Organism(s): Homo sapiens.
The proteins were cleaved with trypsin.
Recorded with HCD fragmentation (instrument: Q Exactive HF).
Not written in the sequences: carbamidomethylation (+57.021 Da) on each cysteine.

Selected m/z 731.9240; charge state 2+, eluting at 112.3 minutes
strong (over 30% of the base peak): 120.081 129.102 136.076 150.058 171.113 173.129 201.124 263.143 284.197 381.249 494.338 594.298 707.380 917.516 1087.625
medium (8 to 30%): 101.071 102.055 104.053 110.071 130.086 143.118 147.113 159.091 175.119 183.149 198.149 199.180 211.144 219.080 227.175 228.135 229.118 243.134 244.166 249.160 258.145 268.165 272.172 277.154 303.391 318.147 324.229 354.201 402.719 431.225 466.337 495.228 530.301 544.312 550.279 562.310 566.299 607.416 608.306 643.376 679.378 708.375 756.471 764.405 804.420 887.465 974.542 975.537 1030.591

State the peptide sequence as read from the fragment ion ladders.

Precursor m/z 731.9240 at 2+ works out to 1461.833 Da neutral mass.

We read the y series from the C-terminus, starting from water plus a proton (19.018):
y1 150.058: +131.040 = M
y2 263.143: +113.085 = L/I
y ion 756.471: +493.328 = an open gap
MH+ exceeds the last y ion by 706.37, corresponding to an open gap

Start at 1.007 (a proton) and follow the b series from the N-terminus:
b2 171.113: +170.106 = a gap, perhaps A + V, or G + L/I
b3 318.147: +147.034 = M(+15.99)
b4 431.225: +113.078 = L/I
b5 594.298: +163.073 = Y
b6 707.380: +113.082 = L/I
b7 804.420: +97.040 = P
b8 917.516: +113.096 = L/I
b9 1030.591: +113.075 = L/I
b10 1087.625: +57.034 = G
From the last b ion to the whole peptide (MH+, less water): 357.21 = an open gap

Across the two ladders, b 1087.625 to the complement of y 263.143: 113.08 = L/I

From these steps alone: [170.106]M(ox)LYLPLLGLLM. Each L may be isoleucine.

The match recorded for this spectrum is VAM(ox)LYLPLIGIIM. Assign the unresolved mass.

The gap of 170.106 is VA, calculated 170.106.
Its calculated mass is 1461.834 Da, and the precursor gives 1461.833.

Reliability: 99%
Fragment ions: {"imm M": 104.053, "imm Y": 136.076, "a2": 143.118, "y1": 150.058, "b2": 171.113, "y2": 263.143, "int. LIG": 284.197, "b3": 318.147, "int. LPL": 324.229, "int. PLIG": 381.249, "b4": 431.225, "int. AM(ox)LY": 495.228, "b5-CH4SO": 530.301, "a5": 566.299, "b5": 594.298, "int. PLIGII": 607.416, "b6": 707.380, "y7": 756.471, "b7": 804.420, "b8": 917.516, "b9": 1030.591, "b10": 1087.625}